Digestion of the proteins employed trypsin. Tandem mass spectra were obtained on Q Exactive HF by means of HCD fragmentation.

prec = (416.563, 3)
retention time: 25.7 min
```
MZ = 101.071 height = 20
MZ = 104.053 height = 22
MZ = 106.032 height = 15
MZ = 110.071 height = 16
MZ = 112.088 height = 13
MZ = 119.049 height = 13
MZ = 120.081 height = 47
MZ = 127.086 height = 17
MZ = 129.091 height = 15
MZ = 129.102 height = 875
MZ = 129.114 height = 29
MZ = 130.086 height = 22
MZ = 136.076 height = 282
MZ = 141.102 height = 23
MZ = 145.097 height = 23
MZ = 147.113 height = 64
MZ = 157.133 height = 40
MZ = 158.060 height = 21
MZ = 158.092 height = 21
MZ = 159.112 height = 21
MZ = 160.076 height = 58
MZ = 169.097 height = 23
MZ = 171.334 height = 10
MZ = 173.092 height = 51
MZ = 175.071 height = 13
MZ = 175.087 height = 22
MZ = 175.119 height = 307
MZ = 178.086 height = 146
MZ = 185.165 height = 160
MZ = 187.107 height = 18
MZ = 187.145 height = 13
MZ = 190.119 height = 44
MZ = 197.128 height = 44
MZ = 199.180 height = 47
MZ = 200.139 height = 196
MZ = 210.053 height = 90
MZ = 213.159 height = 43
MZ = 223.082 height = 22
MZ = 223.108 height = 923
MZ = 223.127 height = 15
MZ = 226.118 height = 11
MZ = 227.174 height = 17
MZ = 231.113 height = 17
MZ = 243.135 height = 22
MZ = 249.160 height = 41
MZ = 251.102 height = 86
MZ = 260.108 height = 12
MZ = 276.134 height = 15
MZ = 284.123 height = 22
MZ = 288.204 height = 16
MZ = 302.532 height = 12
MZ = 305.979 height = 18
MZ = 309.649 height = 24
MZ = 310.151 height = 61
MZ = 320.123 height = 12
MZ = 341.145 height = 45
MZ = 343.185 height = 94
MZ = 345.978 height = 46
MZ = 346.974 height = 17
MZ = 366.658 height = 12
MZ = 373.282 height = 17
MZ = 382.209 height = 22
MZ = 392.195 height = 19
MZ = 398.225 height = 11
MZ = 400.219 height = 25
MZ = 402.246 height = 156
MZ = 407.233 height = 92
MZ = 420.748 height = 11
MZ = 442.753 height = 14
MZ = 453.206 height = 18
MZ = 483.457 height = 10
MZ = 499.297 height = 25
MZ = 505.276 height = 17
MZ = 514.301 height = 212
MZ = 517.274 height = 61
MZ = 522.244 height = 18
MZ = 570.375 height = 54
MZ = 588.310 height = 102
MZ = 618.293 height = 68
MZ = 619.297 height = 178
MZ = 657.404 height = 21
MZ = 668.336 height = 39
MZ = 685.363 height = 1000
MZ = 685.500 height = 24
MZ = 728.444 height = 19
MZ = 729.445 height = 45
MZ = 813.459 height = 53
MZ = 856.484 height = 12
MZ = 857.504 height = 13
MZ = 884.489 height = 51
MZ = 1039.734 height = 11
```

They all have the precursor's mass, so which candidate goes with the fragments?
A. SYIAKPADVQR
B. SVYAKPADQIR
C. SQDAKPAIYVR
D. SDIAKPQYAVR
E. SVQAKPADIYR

SYIAKPADVQR, candidate A. Matched b and y ion counts: 12 for A, 3 for B, 1 for C, 1 for D and 3 for E.

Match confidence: 99%
Assignments:
175.119  y1 +R
402.246  y3 +VQ
517.274  y4 +D
588.310  y5 +A
685.363  y6 +P
343.185  y6++
813.459  y7 +K
407.233  y7++
884.489  y8 +A
442.753  y8++
499.297  y9++ +I
251.102  b2 +SY
158.092  y1-NH3
668.336  y6-NH3
398.225  y7-H2O++
223.108  a2
141.102  internal PA-CO
169.097  internal PA
200.139  internal AK
284.123  internal PAD
101.071  imm Q
112.088  imm R-NH3
129.114  imm R
136.076  imm Y